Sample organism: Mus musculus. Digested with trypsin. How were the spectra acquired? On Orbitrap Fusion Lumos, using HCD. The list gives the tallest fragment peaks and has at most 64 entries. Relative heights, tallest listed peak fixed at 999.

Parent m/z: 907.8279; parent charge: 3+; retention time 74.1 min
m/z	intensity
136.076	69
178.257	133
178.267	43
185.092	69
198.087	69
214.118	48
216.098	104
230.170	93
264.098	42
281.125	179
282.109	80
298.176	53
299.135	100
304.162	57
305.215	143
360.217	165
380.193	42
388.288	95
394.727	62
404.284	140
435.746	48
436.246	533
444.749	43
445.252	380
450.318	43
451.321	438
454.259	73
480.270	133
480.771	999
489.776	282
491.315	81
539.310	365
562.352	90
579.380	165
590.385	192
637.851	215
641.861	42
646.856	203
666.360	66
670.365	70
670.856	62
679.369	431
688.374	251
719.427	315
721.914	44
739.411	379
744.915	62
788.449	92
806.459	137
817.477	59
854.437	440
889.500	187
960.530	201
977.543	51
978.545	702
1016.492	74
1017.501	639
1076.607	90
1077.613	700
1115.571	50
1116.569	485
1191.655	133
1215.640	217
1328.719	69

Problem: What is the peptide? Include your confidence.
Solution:
* [TMTpro]-VSVESTAVNTTLVVYDC[Carbamidomethyl]QK[TMTpro] - 99%

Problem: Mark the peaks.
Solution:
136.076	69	immonium Y
178.257	133	?
178.267	43	?
185.092	69	?
198.087	69	int NT-H2O
214.118	48	int VN
216.098	104	int NT
230.170	93	?
264.098	42	?
281.125	179	?
282.109	80	?
298.176	53	?
299.135	100	?
304.162	57	?
305.215	143	tag ion
360.217	165	?
380.193	42	?
388.288	95	?
394.727	62	?
404.284	140	b1
435.746	48	?
436.246	533	?
444.749	43	?
445.252	380	?
450.318	43	?
451.321	438	y1
454.259	73	?
480.270	133	?
480.771	999	?
489.776	282	?
491.315	81	b2
539.310	365	?
562.352	90	y2-NH3
579.380	165	y2
590.385	192	b3
637.851	215	?
641.861	42	?
646.856	203	?
666.360	66	?
670.365	70	?
670.856	62	?
679.369	431	?
688.374	251	?
719.427	315	b4
721.914	44	?
739.411	379	y3
744.915	62	?
788.449	92	b5-H2O
806.459	137	b5
817.477	59	?
854.437	440	y4
889.500	187	b6-H2O
960.530	201	b7-H2O
977.543	51	?
978.545	702	b7
1016.492	74	?
1017.501	639	y5
1076.607	90	?
1077.613	700	b8
1115.571	50	?
1116.569	485	y6
1191.655	133	b9
1215.640	217	y7
1328.719	69	y8

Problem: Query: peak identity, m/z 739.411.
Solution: m/z 739.411 represents y3, namely the last 3 residues (CQK), charge 1+.

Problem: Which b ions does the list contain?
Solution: b1, b2, b3, b4, b5, b7, b8 and b9.